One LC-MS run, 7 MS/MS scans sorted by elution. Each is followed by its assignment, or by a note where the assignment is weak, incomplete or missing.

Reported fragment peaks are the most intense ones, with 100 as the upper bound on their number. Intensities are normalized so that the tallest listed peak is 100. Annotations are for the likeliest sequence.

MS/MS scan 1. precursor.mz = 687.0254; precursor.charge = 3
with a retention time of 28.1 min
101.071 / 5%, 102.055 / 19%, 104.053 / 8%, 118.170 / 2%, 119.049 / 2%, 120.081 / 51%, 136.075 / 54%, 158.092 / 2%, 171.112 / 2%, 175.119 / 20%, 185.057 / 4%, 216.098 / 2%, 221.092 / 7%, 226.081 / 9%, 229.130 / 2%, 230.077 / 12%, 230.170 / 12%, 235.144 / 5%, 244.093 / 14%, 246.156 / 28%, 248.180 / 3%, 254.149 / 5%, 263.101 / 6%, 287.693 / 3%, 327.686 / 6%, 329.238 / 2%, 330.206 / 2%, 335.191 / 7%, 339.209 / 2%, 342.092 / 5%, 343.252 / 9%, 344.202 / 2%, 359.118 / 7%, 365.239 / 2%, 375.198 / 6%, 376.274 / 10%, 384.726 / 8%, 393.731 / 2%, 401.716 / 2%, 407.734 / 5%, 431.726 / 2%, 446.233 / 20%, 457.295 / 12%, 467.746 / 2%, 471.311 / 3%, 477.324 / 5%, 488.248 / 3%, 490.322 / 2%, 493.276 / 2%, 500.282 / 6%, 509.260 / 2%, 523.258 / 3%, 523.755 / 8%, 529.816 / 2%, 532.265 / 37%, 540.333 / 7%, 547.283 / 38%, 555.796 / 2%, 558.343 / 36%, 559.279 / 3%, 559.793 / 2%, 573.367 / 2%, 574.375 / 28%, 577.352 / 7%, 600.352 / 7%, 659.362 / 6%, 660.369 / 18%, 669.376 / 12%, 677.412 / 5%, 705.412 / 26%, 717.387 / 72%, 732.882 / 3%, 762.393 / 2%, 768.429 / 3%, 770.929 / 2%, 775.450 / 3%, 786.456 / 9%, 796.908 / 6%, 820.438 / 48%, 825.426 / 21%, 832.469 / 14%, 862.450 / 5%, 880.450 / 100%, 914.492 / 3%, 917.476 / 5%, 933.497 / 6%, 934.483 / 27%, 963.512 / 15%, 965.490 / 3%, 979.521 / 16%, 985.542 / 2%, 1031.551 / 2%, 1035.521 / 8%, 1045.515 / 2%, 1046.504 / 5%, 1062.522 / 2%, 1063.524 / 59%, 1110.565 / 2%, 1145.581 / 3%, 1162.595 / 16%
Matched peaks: y1 +R 175.119; y2 +A 246.156; y3 +E 375.198; y4 +A 446.233; y5 +T 547.283; y6 +L 660.369; y7 +G 717.387; y8 +Y 880.450; y9 +V 979.521; b1 +(+229.16)-L 343.252; b2 +N 457.295; b3 +T 558.343; b4 +F 705.412; y1-NH3 158.092; y2-NH3 229.130; y8-H2O 2+ 431.726; b3-H2O 540.333; a4 677.412; int(GL) 171.112; int(NT) 216.098; int(YG) 221.092; int(EN-H2O) 226.081; int(EN) 244.093; imm(E) 102.055; imm(F) 120.081; imm(Y) 136.075; whole tag 230.170
Hits:
- (+229.16)-LNTFENEVYGLTAEAR at M+3	98%
Formula: C88[13C]4H143N22[15N]O30; Matched intensity: 52%; Species: Qipengyuania flava; Neutral mass: 2058.054 Da (M+3 peak); Order not shown by the fragments: E5-E7

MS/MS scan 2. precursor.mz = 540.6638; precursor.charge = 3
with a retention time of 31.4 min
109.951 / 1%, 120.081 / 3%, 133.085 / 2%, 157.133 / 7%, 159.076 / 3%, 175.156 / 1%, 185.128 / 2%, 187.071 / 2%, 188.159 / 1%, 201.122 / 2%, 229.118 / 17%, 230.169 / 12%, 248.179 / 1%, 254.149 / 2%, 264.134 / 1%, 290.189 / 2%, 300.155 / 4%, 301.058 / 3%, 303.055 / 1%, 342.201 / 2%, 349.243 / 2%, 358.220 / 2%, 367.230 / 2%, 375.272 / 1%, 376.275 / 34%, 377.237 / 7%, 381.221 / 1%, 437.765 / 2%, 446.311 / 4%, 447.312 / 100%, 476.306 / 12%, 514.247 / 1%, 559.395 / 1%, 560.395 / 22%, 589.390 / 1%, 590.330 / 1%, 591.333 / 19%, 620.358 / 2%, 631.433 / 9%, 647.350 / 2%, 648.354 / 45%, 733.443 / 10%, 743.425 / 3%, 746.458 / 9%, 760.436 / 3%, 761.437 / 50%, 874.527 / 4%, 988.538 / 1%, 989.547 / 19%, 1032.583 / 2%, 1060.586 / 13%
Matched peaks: y1 +K(+229.16) 376.275; y2 +A 447.312; y3 +I 560.395; y4 +A 631.433; y5 +D 746.458; b1 +(+229.16)-F 377.237; b2 +V 476.306; b3 +N(+0.98) 591.333; b4 +G 648.354; b5 +I 761.437; b6 +L 874.527; b7 +D 989.547; b8 +A 1060.586; b5-H2O 743.425; a1 349.243; a4 620.358; a5 733.443; a8 1032.583; int(AI-CO) 157.133; int(DA-CO) 159.076; int(AI) 185.128; int(DA) 187.071; int(LD-CO) 201.122; int(LD) 229.118; int(LDA) 300.155; int(ILD) 342.201; imm(F) 120.081; whole tag 230.169
Hits:
- (+229.16)-FVN(+0.98)GILDAIAK(+229.16)	99%
Formula: C70[13C]8H128N14[15N]2O20; Matched intensity: 91%; Species: Qipengyuania flava; Neutral mass: 1618.970 Da; Order not shown by the fragments: none

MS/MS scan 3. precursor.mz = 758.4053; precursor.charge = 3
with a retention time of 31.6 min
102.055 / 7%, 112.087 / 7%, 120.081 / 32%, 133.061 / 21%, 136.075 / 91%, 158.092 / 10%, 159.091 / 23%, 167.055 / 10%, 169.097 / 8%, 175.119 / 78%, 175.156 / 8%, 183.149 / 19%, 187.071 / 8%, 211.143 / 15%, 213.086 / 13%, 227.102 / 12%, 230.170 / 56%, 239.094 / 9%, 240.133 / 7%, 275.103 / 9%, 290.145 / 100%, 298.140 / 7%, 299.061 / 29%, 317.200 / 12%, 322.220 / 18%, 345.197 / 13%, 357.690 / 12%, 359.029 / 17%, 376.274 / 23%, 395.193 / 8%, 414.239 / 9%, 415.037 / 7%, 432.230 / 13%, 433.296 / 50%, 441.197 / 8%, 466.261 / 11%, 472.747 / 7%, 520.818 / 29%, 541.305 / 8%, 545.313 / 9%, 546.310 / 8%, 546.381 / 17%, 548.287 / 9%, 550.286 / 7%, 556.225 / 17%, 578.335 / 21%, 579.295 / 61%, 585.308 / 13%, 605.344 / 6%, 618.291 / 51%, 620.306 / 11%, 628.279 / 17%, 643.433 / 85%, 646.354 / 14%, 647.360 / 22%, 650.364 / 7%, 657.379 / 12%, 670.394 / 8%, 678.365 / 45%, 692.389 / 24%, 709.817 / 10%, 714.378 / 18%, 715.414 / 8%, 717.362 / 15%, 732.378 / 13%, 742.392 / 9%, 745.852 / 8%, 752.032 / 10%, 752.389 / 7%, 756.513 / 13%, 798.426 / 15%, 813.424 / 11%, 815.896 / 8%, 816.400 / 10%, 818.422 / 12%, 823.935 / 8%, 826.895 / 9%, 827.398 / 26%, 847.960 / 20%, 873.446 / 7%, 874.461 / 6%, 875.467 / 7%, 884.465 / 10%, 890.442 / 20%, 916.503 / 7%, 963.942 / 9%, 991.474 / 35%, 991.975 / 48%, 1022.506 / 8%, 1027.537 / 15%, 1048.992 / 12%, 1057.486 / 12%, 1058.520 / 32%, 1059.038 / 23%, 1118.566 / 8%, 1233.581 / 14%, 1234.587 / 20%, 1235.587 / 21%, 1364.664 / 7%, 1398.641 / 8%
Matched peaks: nothing assigned
Hits: no reliable match
Neutral mass: 2272.194 Da

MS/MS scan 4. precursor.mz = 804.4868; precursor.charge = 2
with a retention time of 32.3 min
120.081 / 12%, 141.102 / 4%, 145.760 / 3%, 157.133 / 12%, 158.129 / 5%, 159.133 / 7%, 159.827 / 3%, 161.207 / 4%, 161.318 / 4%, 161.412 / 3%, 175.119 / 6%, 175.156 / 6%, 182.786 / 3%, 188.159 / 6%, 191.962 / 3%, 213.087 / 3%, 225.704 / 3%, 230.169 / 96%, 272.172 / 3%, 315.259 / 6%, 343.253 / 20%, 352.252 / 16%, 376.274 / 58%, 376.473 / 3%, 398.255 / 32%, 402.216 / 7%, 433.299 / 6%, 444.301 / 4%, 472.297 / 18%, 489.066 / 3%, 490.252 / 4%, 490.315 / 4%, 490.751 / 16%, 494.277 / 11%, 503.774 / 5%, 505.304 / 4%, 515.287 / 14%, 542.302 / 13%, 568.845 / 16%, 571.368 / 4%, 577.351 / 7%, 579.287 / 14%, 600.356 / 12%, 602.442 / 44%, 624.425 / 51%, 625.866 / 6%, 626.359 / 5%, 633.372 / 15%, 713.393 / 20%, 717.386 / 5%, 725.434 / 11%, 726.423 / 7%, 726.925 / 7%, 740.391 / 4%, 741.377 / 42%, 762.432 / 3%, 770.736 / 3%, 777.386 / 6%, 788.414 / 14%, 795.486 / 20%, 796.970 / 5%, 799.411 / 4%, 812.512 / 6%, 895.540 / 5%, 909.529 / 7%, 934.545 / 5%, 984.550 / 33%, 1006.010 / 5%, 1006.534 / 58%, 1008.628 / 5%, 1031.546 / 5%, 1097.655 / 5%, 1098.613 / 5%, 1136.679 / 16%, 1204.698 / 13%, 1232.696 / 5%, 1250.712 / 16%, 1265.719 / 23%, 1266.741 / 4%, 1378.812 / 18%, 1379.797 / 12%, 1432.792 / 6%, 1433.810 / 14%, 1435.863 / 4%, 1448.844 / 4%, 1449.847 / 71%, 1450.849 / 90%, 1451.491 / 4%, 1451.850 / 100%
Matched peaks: y1 +K(+229.16) 376.274; y3 +LI 602.442; y6 +VGD(+21.98) 895.540; y7 +L 1008.628; y8 +Q 1136.679; y8 2+ 568.845; y9 +E 1265.719; y9 2+ 633.372; b1 +(+229.16)-L 343.253; b2 +E 472.297; b3 +Q 600.356; b5 +LV 812.512; b7 +GD(+21.98) 1006.534; b9 +LI 1232.696; a1 315.259; a2 444.301; precursor-H2O 2+ 795.486; whole tag 230.169
Hits:
- (+229.16)-LEQLVGDLIK(+229.16) and a sodium ion in place of a proton (+21.982 Da), position not fixed by the fragments	90%
Species: Qipengyuania flava; Neutral mass: 1606.959 Da

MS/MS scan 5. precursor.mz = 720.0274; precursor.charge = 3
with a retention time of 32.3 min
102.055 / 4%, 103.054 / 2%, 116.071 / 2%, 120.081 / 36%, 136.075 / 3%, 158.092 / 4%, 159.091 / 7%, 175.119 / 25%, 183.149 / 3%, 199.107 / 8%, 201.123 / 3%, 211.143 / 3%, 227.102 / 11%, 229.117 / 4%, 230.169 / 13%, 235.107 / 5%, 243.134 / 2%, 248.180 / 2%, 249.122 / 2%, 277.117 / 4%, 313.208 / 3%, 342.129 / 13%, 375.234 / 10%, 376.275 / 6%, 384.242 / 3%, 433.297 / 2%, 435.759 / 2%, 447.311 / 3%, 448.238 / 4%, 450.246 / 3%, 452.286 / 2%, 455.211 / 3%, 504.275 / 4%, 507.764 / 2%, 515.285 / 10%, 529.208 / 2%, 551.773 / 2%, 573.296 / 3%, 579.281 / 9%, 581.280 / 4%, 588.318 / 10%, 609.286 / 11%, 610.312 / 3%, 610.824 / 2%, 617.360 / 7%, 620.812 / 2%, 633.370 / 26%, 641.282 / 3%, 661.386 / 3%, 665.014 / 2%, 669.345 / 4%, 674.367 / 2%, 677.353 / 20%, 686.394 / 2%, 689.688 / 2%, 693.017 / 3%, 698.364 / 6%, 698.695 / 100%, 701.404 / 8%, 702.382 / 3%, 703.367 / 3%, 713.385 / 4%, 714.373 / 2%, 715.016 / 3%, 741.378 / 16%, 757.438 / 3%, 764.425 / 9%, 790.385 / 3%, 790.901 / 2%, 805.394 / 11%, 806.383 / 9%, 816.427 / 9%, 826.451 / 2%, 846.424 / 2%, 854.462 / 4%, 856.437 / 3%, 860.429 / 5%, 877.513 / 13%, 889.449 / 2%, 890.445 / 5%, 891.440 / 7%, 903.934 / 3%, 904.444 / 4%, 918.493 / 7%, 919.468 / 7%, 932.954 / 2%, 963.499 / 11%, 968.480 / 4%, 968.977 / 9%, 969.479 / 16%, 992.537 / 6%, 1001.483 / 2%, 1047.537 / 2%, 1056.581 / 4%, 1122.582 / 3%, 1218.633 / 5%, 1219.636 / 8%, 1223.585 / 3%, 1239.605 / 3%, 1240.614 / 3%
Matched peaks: y1 +R 175.119; y3 +SI 375.234; y4 +E 504.275; y5 +L 617.360; y6 +F 764.425; y7 +L 877.513; y8 +D 992.537; y10 +PE(+21.98) 1240.614; y10 2+ 620.812; y11 2+ +L 677.353; y15 2+ 891.440; b2 +(+229.16)-M(+15.99)A 448.238; b3 +M 579.281; y1-NH3 158.092; y10-NH3 1223.585; b2-CH4SO 384.242; b3-CH4SO 515.285; b5-CH4SO 741.378; b6-CH4SO 854.462; precursor-CH4SO 3+ 698.695; imm(E) 102.055; imm(F) 120.081; whole tag 230.169
Hits:
- (+229.16)-M(+15.99)AMPELPEDLFLESIR with a sodium ion in place of a proton (+21.982 Da); the site is not settled	85%
Neutral mass: 2157.060 Da

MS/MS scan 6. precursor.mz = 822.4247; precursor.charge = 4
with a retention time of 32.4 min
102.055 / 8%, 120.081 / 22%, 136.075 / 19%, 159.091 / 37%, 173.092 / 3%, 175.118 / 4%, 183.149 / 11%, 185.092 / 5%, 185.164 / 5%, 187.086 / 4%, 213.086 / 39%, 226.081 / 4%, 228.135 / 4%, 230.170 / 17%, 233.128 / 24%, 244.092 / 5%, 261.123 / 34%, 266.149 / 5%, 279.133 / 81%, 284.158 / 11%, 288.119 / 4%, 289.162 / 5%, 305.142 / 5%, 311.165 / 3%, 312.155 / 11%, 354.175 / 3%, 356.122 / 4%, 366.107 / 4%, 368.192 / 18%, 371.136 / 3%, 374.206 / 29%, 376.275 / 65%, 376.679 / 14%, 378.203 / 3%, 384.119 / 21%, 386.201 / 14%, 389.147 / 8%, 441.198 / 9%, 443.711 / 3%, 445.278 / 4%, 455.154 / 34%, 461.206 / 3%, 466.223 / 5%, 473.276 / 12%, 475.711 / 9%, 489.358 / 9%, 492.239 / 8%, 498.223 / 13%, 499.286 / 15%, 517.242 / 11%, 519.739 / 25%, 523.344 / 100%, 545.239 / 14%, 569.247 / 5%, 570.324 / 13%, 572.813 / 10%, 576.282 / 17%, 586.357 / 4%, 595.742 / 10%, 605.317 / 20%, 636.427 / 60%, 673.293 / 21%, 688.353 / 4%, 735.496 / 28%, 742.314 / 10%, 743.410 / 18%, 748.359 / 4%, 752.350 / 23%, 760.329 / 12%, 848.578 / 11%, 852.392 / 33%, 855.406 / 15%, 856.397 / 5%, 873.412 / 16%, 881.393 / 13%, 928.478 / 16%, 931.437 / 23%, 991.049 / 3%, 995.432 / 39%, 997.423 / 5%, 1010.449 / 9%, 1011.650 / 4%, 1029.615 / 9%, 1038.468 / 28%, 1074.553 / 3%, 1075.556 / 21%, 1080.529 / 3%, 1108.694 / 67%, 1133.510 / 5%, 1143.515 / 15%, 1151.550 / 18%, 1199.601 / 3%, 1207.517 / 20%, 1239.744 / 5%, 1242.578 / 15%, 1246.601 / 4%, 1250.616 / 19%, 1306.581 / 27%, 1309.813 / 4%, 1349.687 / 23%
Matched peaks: y1 +K(+229.16) 376.275; y2 +F 523.344; y3 +L 636.427; y4 +V 735.496; y5 +L 848.578; y6 +Y 1011.650; y7 +P 1108.694; y16 2+ 991.049; b4 752.350; b5 +E 881.393; b6 +N 995.432; b8 +PD 1207.517; b9 +V 1306.581; int(PDV) 312.155; int(IPY) 374.206; int(PGSM(+15.99)) 389.147; int(PYLV) 473.276; int(PGSM(+15.99)GV) 545.239; int(PYLVL) 586.357; imm(E) 102.055; imm(F) 120.081; imm(Y) 136.075; whole tag 230.170
Hits:
- (+229.16)-M(+31.99)DIMENPDVPGSM(+15.99)GVQSIPYLVLFK(+229.16)	50%
- (+229.16)-MDIM(+31.99)ENPDVPGSM(+15.99)GVQSIPYLVLFK(+229.16)	30%
- (+229.16)-MDIM(+31.99)ENPDVP(+15.99)GSMGVQSIPYLVLFK(+229.16)	10%
The doubt is over which residue is modified.
Species: Qipengyuania flava; Neutral mass: 3285.670 Da

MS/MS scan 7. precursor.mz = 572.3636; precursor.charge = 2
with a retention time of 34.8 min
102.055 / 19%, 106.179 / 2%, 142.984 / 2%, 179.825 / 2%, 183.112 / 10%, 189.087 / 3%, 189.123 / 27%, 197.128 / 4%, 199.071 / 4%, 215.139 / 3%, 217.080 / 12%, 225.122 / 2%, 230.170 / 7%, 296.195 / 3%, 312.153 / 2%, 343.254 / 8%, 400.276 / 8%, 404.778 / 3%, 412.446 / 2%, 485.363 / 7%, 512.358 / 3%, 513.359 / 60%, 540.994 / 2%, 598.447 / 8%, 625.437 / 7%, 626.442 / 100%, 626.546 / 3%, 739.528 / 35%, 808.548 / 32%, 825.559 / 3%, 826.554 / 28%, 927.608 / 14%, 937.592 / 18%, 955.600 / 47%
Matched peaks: y2 +IG 189.123; b1 +(+229.16)-L 343.254; b2 +G 400.276; b3 +L 513.359; b4 +L 626.442; b5 +L 739.528; b6 +S 826.554; b7 +E 955.600; b6-H2O 808.548; b7-H2O 937.592; a3 485.363; a4 598.447; a7 927.608; int(SE-CO) 189.087; int(SE-H2O) 199.071; int(SE) 217.080; imm(E) 102.055; whole tag 230.170
Hits:
- (+229.16)-LGLLLSEIG	99%
Formula: C50[13C]4H95N10[15N]O15; Matched intensity: 89%; Species: Qipengyuania flava; Neutral mass: 1142.713 Da; Order not shown by the fragments: I8-G9

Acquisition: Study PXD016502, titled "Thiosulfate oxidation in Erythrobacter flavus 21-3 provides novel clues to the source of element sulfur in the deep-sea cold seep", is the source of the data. Biological source: Qipengyuania flava. The study asks how the cold-seep bacterium Erythrobacter flavus 21-3, which lacks the Sox complex, oxidises thiosulfate and makes zero-valent sulfur. TMT proteomics compared cells grown in 2216E medium with or without 40 mM thiosulfate, harvested at 18 h and 36 h, in three biological replicates. Candidate genes were then tested with knockout mutants. Cells lysed in 8 M urea with sonication, reduced, alkylated and digested with trypsin; TMT labelled; high-pH reversed-phase fractionation into 18 fractions; nanoLC-MS/MS on a Q Exactive Plus with an EASY-nLC 1000. Sample conditions: strain: 21-3; genome: CP032228; material: cells; genotype: wild type; medium: 2216E marine broth in artificial seawater. The enzyme used for digestion was trypsin. Data were collected with HCD fragmentation on Q Exactive Plus.